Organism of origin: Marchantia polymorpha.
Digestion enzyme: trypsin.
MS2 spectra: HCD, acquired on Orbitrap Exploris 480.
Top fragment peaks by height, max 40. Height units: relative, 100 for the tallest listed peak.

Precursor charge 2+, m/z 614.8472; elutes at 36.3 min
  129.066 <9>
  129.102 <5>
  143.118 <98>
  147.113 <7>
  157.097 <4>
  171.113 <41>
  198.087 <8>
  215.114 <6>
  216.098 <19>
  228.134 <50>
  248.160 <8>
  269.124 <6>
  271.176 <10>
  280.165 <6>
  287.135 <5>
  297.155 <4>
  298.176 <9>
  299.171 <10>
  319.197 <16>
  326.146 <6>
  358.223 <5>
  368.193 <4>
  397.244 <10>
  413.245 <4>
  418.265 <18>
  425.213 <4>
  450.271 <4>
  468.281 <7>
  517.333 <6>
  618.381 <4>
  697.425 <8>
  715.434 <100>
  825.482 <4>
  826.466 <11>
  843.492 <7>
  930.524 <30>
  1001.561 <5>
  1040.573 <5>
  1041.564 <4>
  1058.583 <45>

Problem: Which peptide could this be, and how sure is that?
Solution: AVGASQPTVVATK
Confidence: very high

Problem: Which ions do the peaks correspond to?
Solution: y7 (715.434), a2 (143.118), b3 (228.134), y11 (1058.583), b2 (171.113), y9 (930.524), int SQ (216.098), y4 (418.265), y3 (319.197), y8-NH3 (826.466), a4 (271.176), int PTVV (397.244), b4 (299.171), int PTV (298.176), int GA (129.066), int SQ-H2O (198.087), y7-H2O (697.425), y2 (248.160), int PTVVA (468.281), y1 (147.113), y8 (843.492), y5 (517.333), int PTV-H2O (280.165), int ASQ-H2O (269.124), y7++ (358.223), y10 (1001.561), y1-H2O (129.102), y11-H2O (1040.573), int ASQ (287.135), y11-NH3 (1041.564), y6 (618.381), y8-H2O++ (413.245), int VG (157.097), y8-H2O (825.482), b5-H2O (368.193)